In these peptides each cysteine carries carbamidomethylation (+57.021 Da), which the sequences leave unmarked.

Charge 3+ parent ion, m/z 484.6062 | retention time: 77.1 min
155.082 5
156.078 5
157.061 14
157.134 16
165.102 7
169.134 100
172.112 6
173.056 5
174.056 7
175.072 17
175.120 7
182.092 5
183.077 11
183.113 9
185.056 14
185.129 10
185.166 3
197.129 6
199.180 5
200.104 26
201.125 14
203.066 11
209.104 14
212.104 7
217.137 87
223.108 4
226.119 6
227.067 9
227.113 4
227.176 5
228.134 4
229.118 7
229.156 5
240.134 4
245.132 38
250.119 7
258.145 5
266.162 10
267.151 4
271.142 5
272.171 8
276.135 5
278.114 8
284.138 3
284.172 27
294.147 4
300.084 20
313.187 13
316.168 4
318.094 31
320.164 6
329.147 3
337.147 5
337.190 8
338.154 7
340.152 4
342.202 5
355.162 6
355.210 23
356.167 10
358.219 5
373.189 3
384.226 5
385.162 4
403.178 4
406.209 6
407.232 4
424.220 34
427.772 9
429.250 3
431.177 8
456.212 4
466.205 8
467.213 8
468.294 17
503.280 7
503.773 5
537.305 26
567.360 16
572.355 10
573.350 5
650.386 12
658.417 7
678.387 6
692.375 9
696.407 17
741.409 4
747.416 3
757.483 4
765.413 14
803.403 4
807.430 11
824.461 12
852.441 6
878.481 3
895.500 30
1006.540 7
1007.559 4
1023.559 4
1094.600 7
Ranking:
- LMLAQAQEVIAHK - firm
Molecular formula: C64H110N18O18S
Calculated monoisotopic mass: 1450.7966 Da
Matched intensity: 34%
Bonds covered: 10 of 12
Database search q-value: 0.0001
Taxon: Bombyx mori
Neutral mass: 1450.797 Da
Order not fixed by the main ion series: L1-M2, H12-K13
Marked peaks:
217.137: a2+
245.132: b2+
266.162: y2-H2O+
271.142: internal-AQA
284.172: y2+
313.187: internal-LAQ
316.168: internal-MLA
329.147: internal-AQE
342.202: internal-EVI
355.210: y3+
358.219: b3+
384.226: internal-LAQA
429.250: b4+
468.294: y4+
503.280: y9-H2O++
503.773: y9-NH3++
567.360: y5+
678.387: y6-H2O+
696.407: y6+
807.430: y7-NH3+
824.461: y7+
878.481: y8-NH3+
895.500: y8+
1006.540: y9-NH3+
1023.559: y9+
1094.600: y10+

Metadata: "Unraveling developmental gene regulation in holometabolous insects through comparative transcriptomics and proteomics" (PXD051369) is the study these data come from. This one is from Bombyx mori. Sample details: material: whole animal; time: egg, freshly laid (white); stage: egg. Proteins were subjected to digestion with trypsin. Mass spectrometer Orbitrap Exploris 480, fragmentation HCD.